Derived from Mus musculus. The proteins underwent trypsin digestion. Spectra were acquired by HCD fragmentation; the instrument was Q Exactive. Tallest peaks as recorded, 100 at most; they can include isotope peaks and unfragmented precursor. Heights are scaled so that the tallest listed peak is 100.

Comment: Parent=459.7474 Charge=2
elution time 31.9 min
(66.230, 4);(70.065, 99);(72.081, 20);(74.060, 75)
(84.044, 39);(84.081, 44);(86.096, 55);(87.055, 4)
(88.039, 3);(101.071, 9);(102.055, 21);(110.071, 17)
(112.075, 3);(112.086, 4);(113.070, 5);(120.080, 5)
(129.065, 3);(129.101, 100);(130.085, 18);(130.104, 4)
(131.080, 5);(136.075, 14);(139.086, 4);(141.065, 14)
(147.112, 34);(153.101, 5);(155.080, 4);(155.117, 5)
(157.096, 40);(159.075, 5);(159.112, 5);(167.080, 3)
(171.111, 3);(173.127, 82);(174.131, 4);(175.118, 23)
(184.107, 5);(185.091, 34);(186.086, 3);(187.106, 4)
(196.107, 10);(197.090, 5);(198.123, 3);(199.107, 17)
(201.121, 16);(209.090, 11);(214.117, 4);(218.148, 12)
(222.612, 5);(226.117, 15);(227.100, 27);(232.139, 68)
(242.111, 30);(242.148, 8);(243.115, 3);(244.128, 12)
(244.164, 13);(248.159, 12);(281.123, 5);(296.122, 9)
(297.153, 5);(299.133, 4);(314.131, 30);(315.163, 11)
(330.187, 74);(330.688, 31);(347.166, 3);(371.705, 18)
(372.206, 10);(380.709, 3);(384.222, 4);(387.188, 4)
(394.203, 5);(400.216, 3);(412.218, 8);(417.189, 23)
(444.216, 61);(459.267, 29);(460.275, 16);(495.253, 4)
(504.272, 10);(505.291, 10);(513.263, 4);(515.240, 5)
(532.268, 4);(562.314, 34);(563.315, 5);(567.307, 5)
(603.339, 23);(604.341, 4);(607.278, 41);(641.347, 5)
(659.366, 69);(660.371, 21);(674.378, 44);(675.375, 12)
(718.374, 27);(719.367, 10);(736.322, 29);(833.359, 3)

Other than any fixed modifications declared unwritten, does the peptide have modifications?
No, nothing to report.

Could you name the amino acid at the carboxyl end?
Residue: lysine (K).

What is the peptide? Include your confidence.
TVNEAKEK
Chance of being right: 85%
Other candidates: LSNAEKEK - 15%
Different peptides fit this precursor.

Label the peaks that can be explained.
72.081 = V immonium, 74.060 = a(1)+, 84.044 = E-H2O immonium, 84.081 = K-NH3 immonium, 87.055 = N immonium, 102.055 = E immonium, 129.101 = y(1)-H2O+, 130.085 = y(1)-NH3+, 130.104 = y(1)-H2O+ M+1, 147.112 = y(1)+, 173.127 = a(2)+, 174.131 = a(2)+ M+1, 201.121 = b(2)+, 297.153 = b(3)-H2O+, 315.163 = b(3)+, 400.216 = y(7)-H2O++, 444.216 = b(4)+, 515.240 = b(5)+, 718.374 = y(6)+
Likely co-fragmented peptide: SPEYPDGR [z=2] - 175.118 = y(1)+, 185.091 = b(2)+, 232.139 = y(2)+, 314.131 = b(3)+, 347.166 = y(3)+, 607.278 = y(5)+, 736.322 = y(6)+